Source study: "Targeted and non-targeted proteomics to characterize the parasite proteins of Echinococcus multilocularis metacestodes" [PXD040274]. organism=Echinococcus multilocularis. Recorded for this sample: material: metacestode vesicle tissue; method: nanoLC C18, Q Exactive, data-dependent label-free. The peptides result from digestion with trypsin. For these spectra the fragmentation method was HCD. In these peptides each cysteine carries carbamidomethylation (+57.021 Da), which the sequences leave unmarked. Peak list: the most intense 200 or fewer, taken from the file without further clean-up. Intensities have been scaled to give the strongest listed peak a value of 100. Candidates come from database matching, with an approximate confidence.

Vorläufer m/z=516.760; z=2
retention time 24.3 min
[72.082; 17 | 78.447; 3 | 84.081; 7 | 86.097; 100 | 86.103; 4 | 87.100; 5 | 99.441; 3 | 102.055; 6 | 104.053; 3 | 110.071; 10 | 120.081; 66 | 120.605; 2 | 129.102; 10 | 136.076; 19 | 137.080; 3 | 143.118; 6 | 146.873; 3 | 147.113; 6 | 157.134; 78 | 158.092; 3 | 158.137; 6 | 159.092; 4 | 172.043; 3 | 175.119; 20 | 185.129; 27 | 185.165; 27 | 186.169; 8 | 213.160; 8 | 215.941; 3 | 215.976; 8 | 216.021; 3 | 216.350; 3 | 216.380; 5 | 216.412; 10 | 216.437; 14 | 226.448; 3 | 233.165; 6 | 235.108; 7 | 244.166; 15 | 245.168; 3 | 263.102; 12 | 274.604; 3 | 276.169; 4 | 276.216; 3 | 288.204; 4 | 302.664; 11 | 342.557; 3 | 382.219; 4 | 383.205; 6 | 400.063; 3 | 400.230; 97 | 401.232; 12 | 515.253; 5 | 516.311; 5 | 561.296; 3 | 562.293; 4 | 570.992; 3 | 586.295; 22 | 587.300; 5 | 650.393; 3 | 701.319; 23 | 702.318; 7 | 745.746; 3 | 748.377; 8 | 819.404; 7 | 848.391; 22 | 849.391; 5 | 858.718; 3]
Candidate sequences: {"ALFDADPQR": "99%"}
Modifications: none
Formula: C45H69N13O15
Bond coverage: 5 of 8
Source protein: Glucose-6-phosphate isomerase (PGI, A7LKP5)
Location: 20-28
Residues whose order the peaks leave open: A1-L2, A5-D6, P7-Q8
Fragment annotation: 86.097 imm. L/I, 87.100 imm. L/I iso1, 120.081 imm. F, 157.134 a2, 158.092 y1-NH3, 158.137 a2 iso1, 175.119 y1, 185.129 b2, 235.108 FD-CO internal, 263.102 FD internal, 382.219 y3-H2O, 383.205 y3-NH3, 400.230 y3, 401.232 y3 iso1, 586.295 y5, 587.300 y5 iso1, 701.319 y6, 702.318 y6 iso1, 848.391 y7, 849.391 y7 iso1